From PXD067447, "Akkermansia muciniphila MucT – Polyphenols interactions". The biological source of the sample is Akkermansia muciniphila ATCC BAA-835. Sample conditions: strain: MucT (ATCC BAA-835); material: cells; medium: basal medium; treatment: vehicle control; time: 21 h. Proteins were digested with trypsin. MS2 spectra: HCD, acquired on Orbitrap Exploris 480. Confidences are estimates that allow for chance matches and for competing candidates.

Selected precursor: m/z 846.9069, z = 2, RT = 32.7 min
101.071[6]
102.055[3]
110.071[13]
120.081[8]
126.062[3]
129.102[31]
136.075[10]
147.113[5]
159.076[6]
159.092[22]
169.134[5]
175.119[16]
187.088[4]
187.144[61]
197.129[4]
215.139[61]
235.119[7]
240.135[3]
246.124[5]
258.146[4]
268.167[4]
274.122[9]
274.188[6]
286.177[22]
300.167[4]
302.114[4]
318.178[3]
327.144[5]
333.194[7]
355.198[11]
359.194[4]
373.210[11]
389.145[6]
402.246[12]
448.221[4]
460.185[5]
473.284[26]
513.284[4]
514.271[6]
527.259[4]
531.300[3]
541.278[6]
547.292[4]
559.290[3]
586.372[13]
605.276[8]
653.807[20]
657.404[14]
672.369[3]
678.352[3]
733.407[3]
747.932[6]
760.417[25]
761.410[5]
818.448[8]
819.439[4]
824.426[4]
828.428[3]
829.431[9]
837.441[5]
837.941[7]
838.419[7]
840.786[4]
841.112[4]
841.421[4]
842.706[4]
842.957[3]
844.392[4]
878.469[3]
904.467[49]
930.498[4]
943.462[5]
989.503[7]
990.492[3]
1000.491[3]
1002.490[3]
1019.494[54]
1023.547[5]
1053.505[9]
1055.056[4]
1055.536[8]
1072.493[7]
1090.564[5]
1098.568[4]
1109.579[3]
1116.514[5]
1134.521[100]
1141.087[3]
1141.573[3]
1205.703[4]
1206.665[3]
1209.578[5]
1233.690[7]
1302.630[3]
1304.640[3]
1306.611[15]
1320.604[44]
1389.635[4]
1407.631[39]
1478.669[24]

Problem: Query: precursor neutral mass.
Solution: 1691.799 Da, calculated as (m/z − 1.00728) × 2.

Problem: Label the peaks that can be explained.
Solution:
175.119	y1 +R
274.188	y2 +V
402.246	y3 +Q
473.284	y4 +A
586.372	y5 +L
657.404	y6 +A
760.417	y7 +C
904.467	y9 +GS
1019.494	y10 +D
1134.521	y11 +D
1320.604	y12 +W
1407.631	y13 +S
1478.669	y14 +A
215.139	b2 +TL
286.177	b3 +A
373.210	b4 +S
559.290	b5 +W
829.431	y8-H2O
1116.514	y11-H2O
1389.635	y13-H2O
197.129	b2-H2O
268.167	b3-H2O
355.198	b4-H2O
541.278	b5-H2O
187.144	a2
159.076	internal-AS
302.114	internal-WD
389.145	internal-SWD
460.185	internal-ASWD
101.071	imm(Q)
159.092	imm(W)

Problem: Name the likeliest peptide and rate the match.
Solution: TLASWDDGSCALAQVR
Confidence: confident